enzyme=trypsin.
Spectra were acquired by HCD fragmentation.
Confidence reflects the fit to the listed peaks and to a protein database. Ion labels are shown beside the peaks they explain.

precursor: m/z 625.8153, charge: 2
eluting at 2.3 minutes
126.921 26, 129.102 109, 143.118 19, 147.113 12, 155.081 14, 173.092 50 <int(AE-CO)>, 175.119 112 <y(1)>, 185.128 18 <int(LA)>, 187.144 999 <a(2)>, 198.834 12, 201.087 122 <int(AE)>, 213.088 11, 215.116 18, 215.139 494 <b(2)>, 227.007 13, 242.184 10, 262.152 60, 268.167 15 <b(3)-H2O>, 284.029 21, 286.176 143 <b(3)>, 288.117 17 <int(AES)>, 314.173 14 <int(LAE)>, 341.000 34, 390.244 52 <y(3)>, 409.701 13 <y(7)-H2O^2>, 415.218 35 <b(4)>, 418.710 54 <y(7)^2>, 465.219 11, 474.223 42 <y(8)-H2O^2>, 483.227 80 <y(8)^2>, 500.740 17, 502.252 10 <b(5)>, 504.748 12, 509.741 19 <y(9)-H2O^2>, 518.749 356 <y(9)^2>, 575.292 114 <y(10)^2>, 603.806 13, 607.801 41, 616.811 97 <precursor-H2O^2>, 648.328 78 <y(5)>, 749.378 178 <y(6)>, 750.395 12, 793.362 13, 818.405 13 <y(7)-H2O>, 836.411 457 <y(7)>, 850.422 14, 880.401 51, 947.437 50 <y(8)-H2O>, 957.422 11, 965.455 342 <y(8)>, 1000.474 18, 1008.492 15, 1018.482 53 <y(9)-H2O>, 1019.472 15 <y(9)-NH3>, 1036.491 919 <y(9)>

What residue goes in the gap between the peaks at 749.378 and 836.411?
The gap amounts to 87.033; the matching residue is serine (S) at residue mass 87.032.

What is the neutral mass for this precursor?
(m/z − 1.00728) × 2 = 1249.616 Da.

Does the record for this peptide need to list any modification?
Negative.

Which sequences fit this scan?
1) TLAESTEESKR [99%]

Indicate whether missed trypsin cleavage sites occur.
The peptide has 1, after K10.

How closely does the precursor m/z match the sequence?
Theoretical m/z = 625.8148, thus error = +0.8 ppm.

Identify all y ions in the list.
y1, y3, y5, y6, y7, y8, y9 and y10.